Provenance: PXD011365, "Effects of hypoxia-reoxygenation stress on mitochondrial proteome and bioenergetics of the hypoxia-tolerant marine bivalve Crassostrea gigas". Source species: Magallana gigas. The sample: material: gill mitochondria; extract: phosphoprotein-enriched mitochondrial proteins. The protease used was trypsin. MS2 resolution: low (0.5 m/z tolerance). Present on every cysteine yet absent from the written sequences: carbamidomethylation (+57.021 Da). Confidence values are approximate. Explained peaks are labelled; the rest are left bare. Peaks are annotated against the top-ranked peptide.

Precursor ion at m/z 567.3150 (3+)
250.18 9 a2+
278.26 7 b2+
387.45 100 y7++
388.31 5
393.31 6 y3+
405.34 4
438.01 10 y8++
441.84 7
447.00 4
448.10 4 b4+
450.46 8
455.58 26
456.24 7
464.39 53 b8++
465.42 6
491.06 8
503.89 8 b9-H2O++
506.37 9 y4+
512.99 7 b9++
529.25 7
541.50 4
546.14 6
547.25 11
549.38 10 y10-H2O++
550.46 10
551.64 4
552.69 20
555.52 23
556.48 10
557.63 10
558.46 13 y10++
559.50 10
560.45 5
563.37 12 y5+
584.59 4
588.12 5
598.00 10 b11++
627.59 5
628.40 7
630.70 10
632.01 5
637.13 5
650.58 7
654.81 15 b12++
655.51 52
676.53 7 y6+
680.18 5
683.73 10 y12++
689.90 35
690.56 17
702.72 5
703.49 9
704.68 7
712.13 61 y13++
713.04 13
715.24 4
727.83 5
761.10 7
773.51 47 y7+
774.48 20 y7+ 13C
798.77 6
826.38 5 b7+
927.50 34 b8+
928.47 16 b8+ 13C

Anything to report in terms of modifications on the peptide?
No, none.

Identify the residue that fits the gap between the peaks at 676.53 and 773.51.
They sit 96.98 apart, and that matches proline (P) (residue mass 97.05).

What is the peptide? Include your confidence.
NYGIHQLTPLGLFAR 99%

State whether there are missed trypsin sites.
None were missed.

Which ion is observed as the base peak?
That's y7++ at m/z 387.45, in other words the last 7 residues (PLGLFAR), charge 2+.

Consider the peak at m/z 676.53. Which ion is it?
Identity of m/z 676.53: y6+ - the last 6 residues (LGLFAR), charge 1+.